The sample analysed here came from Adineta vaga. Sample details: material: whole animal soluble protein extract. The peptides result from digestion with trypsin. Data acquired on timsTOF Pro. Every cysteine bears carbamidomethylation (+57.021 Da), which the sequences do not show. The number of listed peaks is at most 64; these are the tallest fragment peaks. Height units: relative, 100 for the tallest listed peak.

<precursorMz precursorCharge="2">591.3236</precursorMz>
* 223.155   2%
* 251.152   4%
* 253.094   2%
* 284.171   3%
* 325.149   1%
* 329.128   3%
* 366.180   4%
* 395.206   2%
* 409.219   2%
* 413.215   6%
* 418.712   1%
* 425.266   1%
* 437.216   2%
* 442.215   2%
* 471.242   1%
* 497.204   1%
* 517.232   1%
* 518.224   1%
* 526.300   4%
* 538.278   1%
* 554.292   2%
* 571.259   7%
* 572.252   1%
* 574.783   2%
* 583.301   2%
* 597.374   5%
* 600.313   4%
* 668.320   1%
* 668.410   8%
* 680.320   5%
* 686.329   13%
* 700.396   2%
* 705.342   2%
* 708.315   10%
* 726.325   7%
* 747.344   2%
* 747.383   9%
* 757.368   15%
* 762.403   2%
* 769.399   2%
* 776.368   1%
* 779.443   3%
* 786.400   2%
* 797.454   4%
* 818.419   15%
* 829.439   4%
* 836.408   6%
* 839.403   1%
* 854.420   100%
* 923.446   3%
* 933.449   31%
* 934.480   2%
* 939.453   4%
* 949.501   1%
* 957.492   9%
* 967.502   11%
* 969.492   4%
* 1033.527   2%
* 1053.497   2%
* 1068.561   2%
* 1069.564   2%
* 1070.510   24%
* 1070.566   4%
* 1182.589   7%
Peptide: LTIPACIEHK
Match probability: 0.99
Mods: only the fixed ones
Elemental formula: C52H88N14O15S
Calculated mass: 1180.6274 Da
Mass error: +4.4 ppm
Bonds covered: 8 of 9
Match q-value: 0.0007
Peak identities: 854.420 y7; 757.368 y6; 686.329 y5; 967.502 y8; 708.315 PACIEH internal; 571.259 PACIE internal; 836.408 y7-H2O; 413.215 y3; 526.300 y4; 329.128 PAC internal; 284.171 y2; 442.215 IPAC internal; 395.206 y3-H2O; 1069.564 y9 iso1; 1068.561 y9; 668.320 y5-H2O; 418.712 y7-H2O(2+); 949.501 y8-H2O